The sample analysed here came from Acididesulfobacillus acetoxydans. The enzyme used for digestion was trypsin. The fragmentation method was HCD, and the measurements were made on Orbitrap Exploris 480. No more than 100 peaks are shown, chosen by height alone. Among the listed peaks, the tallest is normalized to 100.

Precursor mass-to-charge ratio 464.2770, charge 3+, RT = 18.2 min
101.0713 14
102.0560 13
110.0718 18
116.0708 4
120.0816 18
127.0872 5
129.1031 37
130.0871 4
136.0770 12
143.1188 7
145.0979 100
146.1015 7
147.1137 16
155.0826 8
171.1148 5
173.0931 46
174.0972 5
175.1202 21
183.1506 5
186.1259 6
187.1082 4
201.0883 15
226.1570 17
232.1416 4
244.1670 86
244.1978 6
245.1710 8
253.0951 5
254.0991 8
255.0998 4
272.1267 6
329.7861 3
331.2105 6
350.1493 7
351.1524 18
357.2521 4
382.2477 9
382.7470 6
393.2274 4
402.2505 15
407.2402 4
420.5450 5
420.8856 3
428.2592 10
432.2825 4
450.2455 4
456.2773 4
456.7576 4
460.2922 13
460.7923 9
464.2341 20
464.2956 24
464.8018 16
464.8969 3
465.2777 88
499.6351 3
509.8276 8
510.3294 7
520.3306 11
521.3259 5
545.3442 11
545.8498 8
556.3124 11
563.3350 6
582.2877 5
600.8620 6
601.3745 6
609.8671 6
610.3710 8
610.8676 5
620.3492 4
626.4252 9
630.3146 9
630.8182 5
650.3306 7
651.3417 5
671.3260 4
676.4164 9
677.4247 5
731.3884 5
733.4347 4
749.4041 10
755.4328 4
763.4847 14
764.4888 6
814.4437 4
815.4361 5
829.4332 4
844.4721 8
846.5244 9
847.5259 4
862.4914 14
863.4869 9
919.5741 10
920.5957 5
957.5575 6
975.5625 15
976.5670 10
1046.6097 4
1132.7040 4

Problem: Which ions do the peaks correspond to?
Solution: 102.0560 = E immonium; 110.0718 = H immonium; 129.1031 = y1-H2O; 130.0871 = y1-NH3; 143.1188 = int AV-CO; 145.0979 = a2; 146.1015 = a2 isotope; 147.1137 = y1; 155.0826 = b2-H2O; 171.1148 = int AV; 173.0931 = b2; 174.0972 = b2 isotope; 201.0883 = int AE; 226.1570 = y2-H2O; 244.1670 = y2; 245.1710 = y2 isotope; 272.1267 = int AEA; 357.2521 = y3; 382.2477 = y7++; 382.7470 = y7++ isotope; 393.2274 = int VGVH; 407.2402 = int HGVI; 460.2922 = y9++; 460.7923 = y9++ isotope; 509.8276 = y10++; 510.3294 = y10++ isotope; 545.3442 = y11++; 545.8498 = y11++ isotope; 600.8620 = y12-H2O++; 609.8671 = y12++; 610.3710 = y12++ isotope; 610.8676 = y12++ 2nd isotope; 626.4252 = y6; 763.4847 = y7; 764.4888 = y7 isotope; 919.5741 = y9

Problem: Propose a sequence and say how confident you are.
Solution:
1. TAEAVGVHGVIIPK | secure

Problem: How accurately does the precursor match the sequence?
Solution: The error is +8.0 ppm, given a calculated m/z of 464.2733.

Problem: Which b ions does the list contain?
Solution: b2.

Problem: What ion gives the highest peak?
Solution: Assignment for m/z 145.0979: a2, i.e. the first 2 residues (TA), charge 1+, minus CO.